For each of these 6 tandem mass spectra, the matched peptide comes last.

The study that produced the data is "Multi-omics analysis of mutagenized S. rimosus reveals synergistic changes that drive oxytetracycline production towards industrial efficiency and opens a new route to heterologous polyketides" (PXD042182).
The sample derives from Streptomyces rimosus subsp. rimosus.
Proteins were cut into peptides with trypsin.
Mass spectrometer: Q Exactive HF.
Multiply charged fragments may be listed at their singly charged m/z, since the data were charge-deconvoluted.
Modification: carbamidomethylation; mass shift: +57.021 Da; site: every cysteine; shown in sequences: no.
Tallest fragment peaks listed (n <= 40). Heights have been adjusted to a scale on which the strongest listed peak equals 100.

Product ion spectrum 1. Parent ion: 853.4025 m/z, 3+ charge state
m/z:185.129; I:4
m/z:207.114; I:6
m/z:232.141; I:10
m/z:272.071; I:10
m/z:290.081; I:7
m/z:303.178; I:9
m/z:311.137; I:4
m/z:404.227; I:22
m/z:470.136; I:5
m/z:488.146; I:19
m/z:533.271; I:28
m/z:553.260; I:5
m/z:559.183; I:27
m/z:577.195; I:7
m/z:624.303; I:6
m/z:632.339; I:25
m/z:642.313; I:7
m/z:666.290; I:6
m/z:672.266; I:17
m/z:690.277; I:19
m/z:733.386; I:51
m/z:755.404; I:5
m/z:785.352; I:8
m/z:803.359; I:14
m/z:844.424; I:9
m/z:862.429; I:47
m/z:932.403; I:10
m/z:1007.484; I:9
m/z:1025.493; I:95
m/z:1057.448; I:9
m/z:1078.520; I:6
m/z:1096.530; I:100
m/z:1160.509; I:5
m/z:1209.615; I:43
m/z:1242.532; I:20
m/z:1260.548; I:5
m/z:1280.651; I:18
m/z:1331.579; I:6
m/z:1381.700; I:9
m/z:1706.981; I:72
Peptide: ECTDALLESGTTAIAYETVETAGR (confidence 99%)
PTMs: only the fixed ones | Mass error: +0.1 ppm | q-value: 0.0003
What each peak is:
m/z:185.129; I:4; id:int(AL)
m/z:207.114; I:6; id:?
m/z:232.141; I:10; id:y2
m/z:272.071; I:10; id:b2-H2O
m/z:290.081; I:7; id:b2
m/z:303.178; I:9; id:y3
m/z:311.137; I:4; id:?
m/z:404.227; I:22; id:y4
m/z:470.136; I:5; id:?
m/z:488.146; I:19; id:b4-H2O
m/z:533.271; I:28; id:y5
m/z:553.260; I:5; id:?
m/z:559.183; I:27; id:b5-H2O
m/z:577.195; I:7; id:b5
m/z:624.303; I:6; id:?
m/z:632.339; I:25; id:y6
m/z:642.313; I:7; id:?
m/z:666.290; I:6; id:?
m/z:672.266; I:17; id:b6-H2O
m/z:690.277; I:19; id:b6
m/z:733.386; I:51; id:y7
m/z:755.404; I:5; id:?
m/z:785.352; I:8; id:b7-H2O
m/z:803.359; I:14; id:b7
m/z:844.424; I:9; id:y8-H2O
m/z:862.429; I:47; id:y8
m/z:932.403; I:10; id:b8
m/z:1007.484; I:9; id:y9-H2O
m/z:1025.493; I:95; id:y9
m/z:1057.448; I:9; id:?
m/z:1078.520; I:6; id:y10-H2O
m/z:1096.530; I:100; id:y10
m/z:1160.509; I:5; id:?
m/z:1209.615; I:43; id:y11
m/z:1242.532; I:20; id:?
m/z:1260.548; I:5; id:b12-H2O
m/z:1280.651; I:18; id:y12
m/z:1331.579; I:6; id:b13-H2O
m/z:1381.700; I:9; id:y13
m/z:1706.981; I:72; id:?

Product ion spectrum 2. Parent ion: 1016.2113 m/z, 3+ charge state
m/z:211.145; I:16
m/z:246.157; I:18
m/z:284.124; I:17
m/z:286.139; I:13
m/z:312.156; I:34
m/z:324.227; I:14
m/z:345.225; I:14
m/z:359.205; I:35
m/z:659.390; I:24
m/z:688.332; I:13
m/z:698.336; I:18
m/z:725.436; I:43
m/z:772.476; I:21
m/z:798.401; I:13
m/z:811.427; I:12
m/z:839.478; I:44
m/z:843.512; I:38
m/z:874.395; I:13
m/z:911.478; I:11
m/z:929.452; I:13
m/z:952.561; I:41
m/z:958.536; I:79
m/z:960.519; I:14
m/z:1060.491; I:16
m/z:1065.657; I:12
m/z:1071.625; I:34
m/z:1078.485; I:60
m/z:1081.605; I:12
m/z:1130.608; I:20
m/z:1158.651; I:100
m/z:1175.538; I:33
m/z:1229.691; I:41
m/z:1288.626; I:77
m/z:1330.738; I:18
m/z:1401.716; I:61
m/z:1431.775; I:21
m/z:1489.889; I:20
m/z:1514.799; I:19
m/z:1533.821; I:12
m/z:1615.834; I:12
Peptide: ILPVEDMPFLEDGTPVDIILNPLGVPSR (confidence 90%)
PTMs: none | Mass error: +0.8 ppm | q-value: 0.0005
What each peak is:
m/z:211.145; I:16; id:?
m/z:246.157; I:18; id:?
m/z:284.124; I:17; id:?
m/z:286.139; I:13; id:?
m/z:312.156; I:34; id:int(PVD)
m/z:324.227; I:14; id:b3
m/z:345.225; I:14; id:?
m/z:359.205; I:35; id:y3
m/z:659.390; I:24; id:?
m/z:688.332; I:13; id:?
m/z:698.336; I:18; id:?
m/z:725.436; I:43; id:y7
m/z:772.476; I:21; id:?
m/z:798.401; I:13; id:b7
m/z:811.427; I:12; id:?
m/z:839.478; I:44; id:y8
m/z:843.512; I:38; id:?
m/z:874.395; I:13; id:?
m/z:911.478; I:11; id:?
m/z:929.452; I:13; id:?
m/z:952.561; I:41; id:y9
m/z:958.536; I:79; id:?
m/z:960.519; I:14; id:?
m/z:1060.491; I:16; id:?
m/z:1065.657; I:12; id:y10
m/z:1071.625; I:34; id:?
m/z:1078.485; I:60; id:?
m/z:1081.605; I:12; id:?
m/z:1130.608; I:20; id:?
m/z:1158.651; I:100; id:?
m/z:1175.538; I:33; id:?
m/z:1229.691; I:41; id:?
m/z:1288.626; I:77; id:?
m/z:1330.738; I:18; id:?
m/z:1401.716; I:61; id:y26-H2O++
m/z:1431.775; I:21; id:?
m/z:1489.889; I:20; id:y14
m/z:1514.799; I:19; id:?
m/z:1533.821; I:12; id:?
m/z:1615.834; I:12; id:?
Further peaks fit a co-eluting peptide: PGETVGFADGFPLLLTTTASLDALNSLVAR, charge 3, m/z 1016.21; its peaks: 246.157 [y2]; 284.124 [b3]; 345.225 [y3]; 659.390 [y6]; 688.332 [b7]; 772.476 [y7]; 843.512 [y8]; 874.395 [b9]; 958.536 [y9]; 1071.625 [y10]; 1078.485 [b11]; 1158.651 [y11]; 1175.538 [b12]; 1229.691 [y12]; 1288.626 [b13]; 1330.738 [y13]; 1514.799 [b15]; 1615.834 [b16]

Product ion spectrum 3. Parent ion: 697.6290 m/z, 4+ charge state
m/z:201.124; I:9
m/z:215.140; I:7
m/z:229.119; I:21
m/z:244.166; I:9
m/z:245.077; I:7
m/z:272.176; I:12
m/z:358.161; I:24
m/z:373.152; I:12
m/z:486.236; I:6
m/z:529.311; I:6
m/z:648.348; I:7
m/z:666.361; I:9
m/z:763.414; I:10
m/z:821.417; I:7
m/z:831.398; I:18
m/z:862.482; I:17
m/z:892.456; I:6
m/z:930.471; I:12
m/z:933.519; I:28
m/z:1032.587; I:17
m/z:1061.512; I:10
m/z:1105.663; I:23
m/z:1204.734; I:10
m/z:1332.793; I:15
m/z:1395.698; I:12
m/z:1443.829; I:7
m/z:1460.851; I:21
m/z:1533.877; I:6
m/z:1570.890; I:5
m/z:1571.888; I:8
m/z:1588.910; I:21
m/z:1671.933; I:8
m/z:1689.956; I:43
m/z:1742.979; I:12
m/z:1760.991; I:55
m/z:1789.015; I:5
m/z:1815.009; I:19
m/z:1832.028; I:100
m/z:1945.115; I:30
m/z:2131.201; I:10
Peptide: LDEIGEWLAATQQQVPVRPVERPR (confidence 99%)
PTMs: none | Mass error: +1.5 ppm | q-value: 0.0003
What each peak is:
m/z:201.124; I:9; id:a2
m/z:215.140; I:7; id:?
m/z:229.119; I:21; id:b2
m/z:244.166; I:9; id:?
m/z:245.077; I:7; id:int(DE)
m/z:272.176; I:12; id:y2
m/z:358.161; I:24; id:b3
m/z:373.152; I:12; id:int(GEW)
m/z:486.236; I:6; id:int(IGEW)
m/z:529.311; I:6; id:?
m/z:648.348; I:7; id:?
m/z:666.361; I:9; id:?
m/z:763.414; I:10; id:?
m/z:821.417; I:7; id:?
m/z:831.398; I:18; id:?
m/z:862.482; I:17; id:?
m/z:892.456; I:6; id:?
m/z:930.471; I:12; id:?
m/z:933.519; I:28; id:?
m/z:1032.587; I:17; id:?
m/z:1061.512; I:10; id:?
m/z:1105.663; I:23; id:y9
m/z:1204.734; I:10; id:y10
m/z:1332.793; I:15; id:y11
m/z:1395.698; I:12; id:?
m/z:1443.829; I:7; id:y12-NH3
m/z:1460.851; I:21; id:y12
m/z:1533.877; I:6; id:?
m/z:1570.890; I:5; id:y13-H2O
m/z:1571.888; I:8; id:y13-NH3
m/z:1588.910; I:21; id:y13
m/z:1671.933; I:8; id:y14-H2O
m/z:1689.956; I:43; id:y14
m/z:1742.979; I:12; id:y15-H2O
m/z:1760.991; I:55; id:y15
m/z:1789.015; I:5; id:?
m/z:1815.009; I:19; id:y16-NH3
m/z:1832.028; I:100; id:y16
m/z:1945.115; I:30; id:y17
m/z:2131.201; I:10; id:y18

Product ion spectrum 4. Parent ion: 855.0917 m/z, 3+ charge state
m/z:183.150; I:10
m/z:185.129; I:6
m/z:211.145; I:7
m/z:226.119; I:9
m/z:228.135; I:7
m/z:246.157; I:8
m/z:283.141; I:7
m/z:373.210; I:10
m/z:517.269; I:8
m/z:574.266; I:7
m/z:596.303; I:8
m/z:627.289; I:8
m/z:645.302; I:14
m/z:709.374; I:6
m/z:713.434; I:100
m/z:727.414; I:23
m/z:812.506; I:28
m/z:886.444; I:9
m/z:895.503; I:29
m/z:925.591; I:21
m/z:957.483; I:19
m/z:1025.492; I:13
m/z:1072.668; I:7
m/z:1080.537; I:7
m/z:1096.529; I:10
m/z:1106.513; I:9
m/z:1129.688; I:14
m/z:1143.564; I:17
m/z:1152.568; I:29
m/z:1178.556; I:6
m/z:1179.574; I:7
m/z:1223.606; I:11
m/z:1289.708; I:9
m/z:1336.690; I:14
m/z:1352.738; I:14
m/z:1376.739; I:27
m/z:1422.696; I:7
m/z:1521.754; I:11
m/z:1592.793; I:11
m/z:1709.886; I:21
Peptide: TAMAQAAPANCVSCGFLVPLAGSLR picked at isotope +1 (confidence 90%)
PTMs: only the fixed ones
What each peak is:
m/z:183.150; I:10; id:int(PL-CO)
m/z:185.129; I:6; id:int(LA)
m/z:211.145; I:7; id:int(PL)
m/z:226.119; I:9; id:?
m/z:228.135; I:7; id:?
m/z:246.157; I:8; id:?
m/z:283.141; I:7; id:int(PAN)
m/z:373.210; I:10; id:?
m/z:517.269; I:8; id:?
m/z:574.266; I:7; id:b6
m/z:596.303; I:8; id:?
m/z:627.289; I:8; id:b7-H2O
m/z:645.302; I:14; id:b7
m/z:709.374; I:6; id:?
m/z:713.434; I:100; id:y7
m/z:727.414; I:23; id:?
m/z:812.506; I:28; id:y8
m/z:886.444; I:9; id:?
m/z:895.503; I:29; id:?
m/z:925.591; I:21; id:y9
m/z:957.483; I:19; id:?
m/z:1025.492; I:13; id:?
m/z:1072.668; I:7; id:y10
m/z:1080.537; I:7; id:?
m/z:1096.529; I:10; id:?
m/z:1106.513; I:9; id:?
m/z:1129.688; I:14; id:y11
m/z:1143.564; I:17; id:?
m/z:1152.568; I:29; id:?
m/z:1178.556; I:6; id:?
m/z:1179.574; I:7; id:?
m/z:1223.606; I:11; id:?
m/z:1289.708; I:9; id:y12
m/z:1336.690; I:14; id:?
m/z:1352.738; I:14; id:?
m/z:1376.739; I:27; id:y13
m/z:1422.696; I:7; id:?
m/z:1521.754; I:11; id:?
m/z:1592.793; I:11; id:?
m/z:1709.886; I:21; id:?

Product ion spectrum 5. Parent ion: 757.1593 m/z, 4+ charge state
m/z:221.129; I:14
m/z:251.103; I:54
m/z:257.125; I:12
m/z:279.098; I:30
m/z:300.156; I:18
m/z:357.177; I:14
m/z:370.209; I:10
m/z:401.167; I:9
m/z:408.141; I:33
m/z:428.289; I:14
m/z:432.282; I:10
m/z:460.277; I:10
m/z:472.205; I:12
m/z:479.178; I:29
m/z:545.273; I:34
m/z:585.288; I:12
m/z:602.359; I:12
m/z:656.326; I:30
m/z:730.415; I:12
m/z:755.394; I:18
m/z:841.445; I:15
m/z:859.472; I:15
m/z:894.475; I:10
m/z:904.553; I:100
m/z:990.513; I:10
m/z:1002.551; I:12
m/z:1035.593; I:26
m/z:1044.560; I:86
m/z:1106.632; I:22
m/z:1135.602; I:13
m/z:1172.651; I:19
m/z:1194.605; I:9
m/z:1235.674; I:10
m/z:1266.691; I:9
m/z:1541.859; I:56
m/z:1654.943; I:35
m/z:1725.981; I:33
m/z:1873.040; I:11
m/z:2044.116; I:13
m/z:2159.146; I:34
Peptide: LADVDAAVINGNFAIGAQLKPSTDALALEK (confidence 90%)
PTMs: none | Mass error: -1.7 ppm | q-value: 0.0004
What each peak is:
m/z:221.129; I:14; id:?
m/z:251.103; I:54; id:?
m/z:257.125; I:12; id:int(GAQ)
m/z:279.098; I:30; id:?
m/z:300.156; I:18; id:b3
m/z:357.177; I:14; id:int(VDAA)
m/z:370.209; I:10; id:int(IGAQ)
m/z:401.167; I:9; id:int(ADVD)
m/z:408.141; I:33; id:?
m/z:428.289; I:14; id:?
m/z:432.282; I:10; id:?
m/z:460.277; I:10; id:y4
m/z:472.205; I:12; id:int(PSTDA)
m/z:479.178; I:29; id:?
m/z:545.273; I:34; id:?
m/z:585.288; I:12; id:b6
m/z:602.359; I:12; id:?
m/z:656.326; I:30; id:b7
m/z:730.415; I:12; id:?
m/z:755.394; I:18; id:b8
m/z:841.445; I:15; id:?
m/z:859.472; I:15; id:?
m/z:894.475; I:10; id:?
m/z:904.553; I:100; id:?
m/z:990.513; I:10; id:?
m/z:1002.551; I:12; id:?
m/z:1035.593; I:26; id:?
m/z:1044.560; I:86; id:y10
m/z:1106.632; I:22; id:?
m/z:1135.602; I:13; id:?
m/z:1172.651; I:19; id:y11
m/z:1194.605; I:9; id:?
m/z:1235.674; I:10; id:?
m/z:1266.691; I:9; id:?
m/z:1541.859; I:56; id:y15
m/z:1654.943; I:35; id:y16
m/z:1725.981; I:33; id:y17
m/z:1873.040; I:11; id:y18
m/z:2044.116; I:13; id:y20
m/z:2159.146; I:34; id:?

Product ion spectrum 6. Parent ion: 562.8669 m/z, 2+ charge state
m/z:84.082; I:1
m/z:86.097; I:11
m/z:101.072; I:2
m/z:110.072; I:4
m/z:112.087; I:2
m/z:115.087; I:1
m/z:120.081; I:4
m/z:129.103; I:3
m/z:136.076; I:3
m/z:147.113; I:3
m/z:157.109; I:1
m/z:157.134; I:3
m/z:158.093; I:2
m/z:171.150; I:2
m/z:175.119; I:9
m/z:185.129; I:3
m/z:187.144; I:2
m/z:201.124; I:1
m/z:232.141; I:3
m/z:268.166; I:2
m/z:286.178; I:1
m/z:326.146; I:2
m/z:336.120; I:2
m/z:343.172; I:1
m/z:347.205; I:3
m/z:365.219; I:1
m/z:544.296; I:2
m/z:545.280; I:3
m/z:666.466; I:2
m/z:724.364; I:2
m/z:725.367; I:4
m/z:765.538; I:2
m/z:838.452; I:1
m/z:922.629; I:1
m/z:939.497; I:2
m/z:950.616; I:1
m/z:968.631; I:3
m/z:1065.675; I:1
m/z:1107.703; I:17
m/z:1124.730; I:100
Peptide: RGLLLLVGQR (confidence 90%)
PTMs: none | Mass error: +0.3 ppm | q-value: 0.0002
What each peak is:
m/z:84.082; I:1; id:?
m/z:86.097; I:11; id:immonium L/I
m/z:101.072; I:2; id:immonium Q
m/z:110.072; I:4; id:?
m/z:112.087; I:2; id:immonium R-NH3
m/z:115.087; I:1; id:?
m/z:120.081; I:4; id:?
m/z:129.103; I:3; id:?
m/z:136.076; I:3; id:?
m/z:147.113; I:3; id:?
m/z:157.109; I:1; id:y1-H2O
m/z:157.134; I:3; id:?
m/z:158.093; I:2; id:y1-NH3
m/z:171.150; I:2; id:?
m/z:175.119; I:9; id:y1
m/z:185.129; I:3; id:?
m/z:187.144; I:2; id:?
m/z:201.124; I:1; id:?
m/z:232.141; I:3; id:?
m/z:268.166; I:2; id:?
m/z:286.178; I:1; id:?
m/z:326.146; I:2; id:?
m/z:336.120; I:2; id:?
m/z:343.172; I:1; id:y3-NH3
m/z:347.205; I:3; id:?
m/z:365.219; I:1; id:?
m/z:544.296; I:2; id:?
m/z:545.280; I:3; id:?
m/z:666.466; I:2; id:b6
m/z:724.364; I:2; id:?
m/z:725.367; I:4; id:?
m/z:765.538; I:2; id:b7
m/z:838.452; I:1; id:?
m/z:922.629; I:1; id:a9
m/z:939.497; I:2; id:?
m/z:950.616; I:1; id:b9
m/z:968.631; I:3; id:y9
m/z:1065.675; I:1; id:?
m/z:1107.703; I:17; id:?
m/z:1124.730; I:100; id:precursor